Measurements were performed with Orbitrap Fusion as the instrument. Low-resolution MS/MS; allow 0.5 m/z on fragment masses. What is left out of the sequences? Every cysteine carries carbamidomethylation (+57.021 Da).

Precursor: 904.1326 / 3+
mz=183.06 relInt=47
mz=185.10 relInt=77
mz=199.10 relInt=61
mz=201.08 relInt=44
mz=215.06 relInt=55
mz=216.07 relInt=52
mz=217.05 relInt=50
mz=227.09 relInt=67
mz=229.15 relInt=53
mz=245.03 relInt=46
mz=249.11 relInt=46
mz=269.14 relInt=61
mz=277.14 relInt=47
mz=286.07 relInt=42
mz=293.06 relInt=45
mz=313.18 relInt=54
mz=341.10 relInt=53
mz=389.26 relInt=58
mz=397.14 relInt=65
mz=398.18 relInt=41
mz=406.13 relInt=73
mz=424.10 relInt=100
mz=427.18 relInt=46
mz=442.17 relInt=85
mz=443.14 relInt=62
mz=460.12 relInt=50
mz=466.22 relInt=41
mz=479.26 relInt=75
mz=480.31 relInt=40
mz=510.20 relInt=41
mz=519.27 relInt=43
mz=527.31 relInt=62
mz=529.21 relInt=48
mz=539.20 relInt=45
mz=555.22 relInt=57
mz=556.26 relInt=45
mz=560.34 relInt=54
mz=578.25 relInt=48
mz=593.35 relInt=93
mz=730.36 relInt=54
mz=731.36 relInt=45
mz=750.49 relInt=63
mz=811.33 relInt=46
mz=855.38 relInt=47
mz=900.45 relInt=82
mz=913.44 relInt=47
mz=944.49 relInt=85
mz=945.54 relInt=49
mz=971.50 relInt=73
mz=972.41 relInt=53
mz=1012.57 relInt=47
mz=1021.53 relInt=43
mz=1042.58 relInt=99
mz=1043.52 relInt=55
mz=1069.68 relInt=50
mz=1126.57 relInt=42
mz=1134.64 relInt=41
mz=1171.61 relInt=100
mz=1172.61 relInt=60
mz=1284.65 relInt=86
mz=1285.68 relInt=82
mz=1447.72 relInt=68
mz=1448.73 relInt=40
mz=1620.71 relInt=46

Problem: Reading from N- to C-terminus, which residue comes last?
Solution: Lysine, K.

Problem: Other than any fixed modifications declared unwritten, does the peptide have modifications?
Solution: Yes, as follows: a heavy SILAC label on K24.

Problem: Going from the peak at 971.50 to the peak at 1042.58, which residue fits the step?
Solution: The gap comes to 71.08. The residue that fits is alanine (A), residue mass 71.04.

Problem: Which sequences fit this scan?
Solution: EDNTLLYEITAYLEAAGIHNPLNK(+8.01)
How sure: very high, 99%

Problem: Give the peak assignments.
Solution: 245.03: b2; 269.14: y2; 341.10: b3-18; 460.12: b4; 479.26: y4; 555.22: b5-18; 593.35: y5; 730.36: y6; 900.45: y8; 971.50: y9; 972.41: y9 isotope; 1042.58: y10; 1043.52: y10 isotope; 1069.68: y19^2; 1126.57: y20^2; 1171.61: y11; 1172.61: y11 isotope; 1284.65: y12; 1285.68: y12 isotope; 1447.72: y13; 1448.73: y13 isotope

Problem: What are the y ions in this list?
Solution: y2, y4, y5, y6, y8, y9, y10, y11, y12, y13, y19 and y20.